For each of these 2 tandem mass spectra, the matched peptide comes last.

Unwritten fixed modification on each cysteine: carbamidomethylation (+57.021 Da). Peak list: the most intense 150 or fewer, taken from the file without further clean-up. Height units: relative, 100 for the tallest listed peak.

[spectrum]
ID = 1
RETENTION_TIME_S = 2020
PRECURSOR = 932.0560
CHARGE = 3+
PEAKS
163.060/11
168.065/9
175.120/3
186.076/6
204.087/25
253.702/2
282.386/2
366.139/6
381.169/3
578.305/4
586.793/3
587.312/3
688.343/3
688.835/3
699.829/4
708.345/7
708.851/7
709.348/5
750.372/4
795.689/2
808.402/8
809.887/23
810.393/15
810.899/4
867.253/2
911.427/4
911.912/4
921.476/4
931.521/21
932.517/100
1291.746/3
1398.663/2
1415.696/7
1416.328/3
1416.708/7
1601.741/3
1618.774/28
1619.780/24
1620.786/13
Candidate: WGHN[Glycan:HexNAc2Hex6]ITEFQQR
Reliability: high
PTMs: an N-glycan of composition HexNAc2Hex6 on N4; Calculated monoisotopic mass: 2793.1499 Da; Source protein: ERO1-like protein alpha (ERO1A, Q96HE7); Measured neutral mass: 2793.146 Da; Residues the ladder does not order: W1-G2, T6-E7, F8-Q10
Peak annotations: Y1+ (1618.774), HexNAc (204.087), Y1+ isotope (1619.780), Y1++ (809.887), Y1++ isotope (810.393), Y1+ 2nd isotope (1620.786), HexNAc-2H2O (168.065), y6+ (808.402), Y0++ (708.345), Y0+ (1415.696), Y0+ isotope (1416.708), Y0++ isotope (708.851), HexNAc-H2O (186.076), HexHexNAc (366.139), Y0++ 2nd isotope (709.348), Y1++ 2nd isotope (810.899), y7+ (921.476), Y2++ (911.427), y4+ (578.305), b3+ (381.169), y1+ (175.120), y9++ (586.793)

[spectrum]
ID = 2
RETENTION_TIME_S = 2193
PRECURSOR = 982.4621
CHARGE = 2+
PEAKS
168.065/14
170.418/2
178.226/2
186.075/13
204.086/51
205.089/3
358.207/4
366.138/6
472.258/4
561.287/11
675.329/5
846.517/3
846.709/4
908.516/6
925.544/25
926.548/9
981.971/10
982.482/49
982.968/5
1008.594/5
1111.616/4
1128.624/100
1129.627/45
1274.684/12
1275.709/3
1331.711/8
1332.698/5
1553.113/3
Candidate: LLNINPN[Glycan:HexNAc2Hex3Fuc1]K
Reliability: high
PTMs: an N-glycan of composition HexNAc2Hex3Fuc1 on N7; Calculated monoisotopic mass: 1962.9144 Da; Source protein: Lysosome-associated membrane glycoprotein 1 (LAMP1, P11279); Measured neutral mass: 1962.910 Da; Residues the ladder does not order: L1-I4, P6-K8
Peak annotations: Y1+ (1128.624), HexNAc (204.086), Y1+ isotope (1129.627), Y0+ (925.544), HexNAc-2H2O (168.065), HexNAc-H2O (186.075), Y1+Fuc+ (1274.684), Y0+ isotope (926.548), Y2+ (1331.711), HexHexNAc (366.138), y3+ (358.207), y4+ (472.258), HexNAc isotope (205.089)

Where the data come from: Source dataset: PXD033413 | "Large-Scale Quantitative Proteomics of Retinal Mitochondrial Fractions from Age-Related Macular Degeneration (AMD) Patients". Derived from Homo sapiens. Peptides were produced with trypsin as the protease. The mass spectrometer used for acquisition was Orbitrap Fusion Lumos.